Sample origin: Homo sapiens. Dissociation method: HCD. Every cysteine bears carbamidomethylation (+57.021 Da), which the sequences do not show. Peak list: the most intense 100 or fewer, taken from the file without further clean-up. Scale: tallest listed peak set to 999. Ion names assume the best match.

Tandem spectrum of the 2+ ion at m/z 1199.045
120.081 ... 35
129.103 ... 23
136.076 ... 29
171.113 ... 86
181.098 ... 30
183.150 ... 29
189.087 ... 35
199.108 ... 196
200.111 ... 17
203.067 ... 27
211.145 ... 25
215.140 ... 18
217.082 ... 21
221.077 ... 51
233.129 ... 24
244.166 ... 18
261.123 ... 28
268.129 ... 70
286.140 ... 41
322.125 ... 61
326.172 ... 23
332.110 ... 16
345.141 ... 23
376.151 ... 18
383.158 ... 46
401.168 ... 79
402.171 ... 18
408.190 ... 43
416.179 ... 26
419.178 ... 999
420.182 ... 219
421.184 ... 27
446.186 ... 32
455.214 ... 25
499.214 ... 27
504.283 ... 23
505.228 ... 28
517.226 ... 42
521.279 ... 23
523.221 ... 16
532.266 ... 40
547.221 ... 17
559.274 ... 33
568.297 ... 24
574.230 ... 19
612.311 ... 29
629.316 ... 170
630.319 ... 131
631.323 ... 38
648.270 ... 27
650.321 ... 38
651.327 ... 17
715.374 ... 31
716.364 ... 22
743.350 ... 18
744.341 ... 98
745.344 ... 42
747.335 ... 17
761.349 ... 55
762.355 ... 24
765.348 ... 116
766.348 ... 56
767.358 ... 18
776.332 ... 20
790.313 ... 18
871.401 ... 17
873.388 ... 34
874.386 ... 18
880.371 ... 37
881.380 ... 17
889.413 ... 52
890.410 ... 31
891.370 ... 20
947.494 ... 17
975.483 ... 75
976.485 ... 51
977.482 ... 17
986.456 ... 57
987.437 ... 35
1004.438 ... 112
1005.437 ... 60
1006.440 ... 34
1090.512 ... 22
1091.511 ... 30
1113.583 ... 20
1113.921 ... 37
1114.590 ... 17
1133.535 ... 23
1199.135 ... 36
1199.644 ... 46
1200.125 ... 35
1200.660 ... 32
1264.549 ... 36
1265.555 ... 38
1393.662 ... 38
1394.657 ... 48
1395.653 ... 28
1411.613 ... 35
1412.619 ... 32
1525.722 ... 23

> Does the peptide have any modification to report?
No, none.

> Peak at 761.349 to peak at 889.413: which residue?
The distance between the peaks is 128.064, which fits the residue mass of glutamine (Q), 128.059.

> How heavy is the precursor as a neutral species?
Using (m/z − 1.00728) × 2, the mass is 2396.075 Da.

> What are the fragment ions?
221.077 (y(2) +SD), 322.125 (y(3) +T), 419.178 (y(4) +P), 532.266 (y(5) +L), 629.316 (y(6) +P), 744.341 (y(7) +D), 873.388 (y(8) +E), 986.456 (y(9) +L), 1133.535 (y(10) +F), 1393.662 (y(12) +PY), 215.140 (b(2) +IT), 559.274 (b(5) +SEQ), 761.349 (b(7) +AM), 889.413 (b(8) +Q), 1004.438 (b(9) +D), 1264.549 (b(11) +PY), 1411.613 (b(12) +F), 203.067 (y(2)-H2O), 401.168 (y(4)-H2O), 612.311 (b(6)-H2O), 743.350 (b(7)-H2O), 871.401 (b(8)-H2O), 171.113 (int PT-CO), 181.098 (int PT-H2O), 183.150 (int PL-CO), 189.087 (int TS), 199.108 (int PT), 211.145 (int PL), 217.082 (int SE), 233.129 (int PY-CO), 261.123 (int PY), 268.129 (int PTS-H2O), 286.140 (int PTS), 326.172 (int DPL), 345.141 (int SEQ), 376.151 (int DPY), 408.190 (int PYF), 416.179 (int SEQA), 446.186 (int TSEQ), 455.214 (int LEDP), 505.228 (int FLED), 521.279 (int PYFL), 523.221 (int DPYF), 650.321 (int PYFLE), 765.348 (int PYFLED), 120.081 (immonium F), 136.076 (immonium Y), 200.111 (int PT 13C), 402.171 (y(4)-H2O 13C), 420.182 (y(4) 13C), 421.184 (y(4) 13C2), 630.319 (y(6) 13C), 631.323 (y(6) 13C2), 651.327 (int PYFLE 13C), 745.344 (y(7) 13C), 762.355 (b(7) 13C), 766.348 (int PYFLED 13C), 767.358 (int PYFLED 13C2), 874.386 (y(8) 13C), 890.410 (b(8) 13C), 1005.437 (b(9) 13C), 1006.440 (b(9) 13C2), 1265.555 (b(11) 13C), 1394.657 (y(12) 13C), 1395.653 (y(12) 13C2), 1412.619 (b(12) 13C)

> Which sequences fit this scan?
ITSEQAMQDPYFLEDPLPTSD - very high

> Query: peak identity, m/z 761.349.
The peak at m/z 761.349 is the ion b(7), which here means the first 7 residues (ITSEQAM), charge 1+.

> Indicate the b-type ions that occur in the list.
b2, b5, b7, b8, b9, b11 and b12.

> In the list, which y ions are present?
y2, y3, y4, y5, y6, y7, y8, y9, y10 and y12.